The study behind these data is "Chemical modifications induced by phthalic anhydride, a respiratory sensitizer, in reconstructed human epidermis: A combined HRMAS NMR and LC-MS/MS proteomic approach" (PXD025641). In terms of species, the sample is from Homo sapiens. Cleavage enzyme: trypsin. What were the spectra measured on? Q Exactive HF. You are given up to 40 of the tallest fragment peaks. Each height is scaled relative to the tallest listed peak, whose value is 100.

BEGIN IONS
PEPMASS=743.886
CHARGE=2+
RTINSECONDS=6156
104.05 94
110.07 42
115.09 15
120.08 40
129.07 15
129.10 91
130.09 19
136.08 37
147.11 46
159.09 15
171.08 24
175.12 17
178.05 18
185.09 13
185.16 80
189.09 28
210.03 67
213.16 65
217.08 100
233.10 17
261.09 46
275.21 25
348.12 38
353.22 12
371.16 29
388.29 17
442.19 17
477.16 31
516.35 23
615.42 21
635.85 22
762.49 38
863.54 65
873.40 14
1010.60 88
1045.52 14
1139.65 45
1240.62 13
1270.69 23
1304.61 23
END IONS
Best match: TDMEFTFVQLKK [confident, 99%]
Mods: none; Share of listed intensity explained: 63%; Cleavages seen: 10 of 11
Peak labels:
y1	147.11
y2	275.21
y3	388.29
y4	516.35
y5	615.42
y6	762.49
y7	863.54
y8	1010.60
y9	1139.65
y10	1270.69
y10^2+	635.85
b2	217.08
b3	348.12
b4	477.16
y1-H2O	129.10
y1-NH3	130.09
a2	189.09
ME-CO internal	233.10
ME internal	261.09
Imm-M	104.05
Imm-F	120.08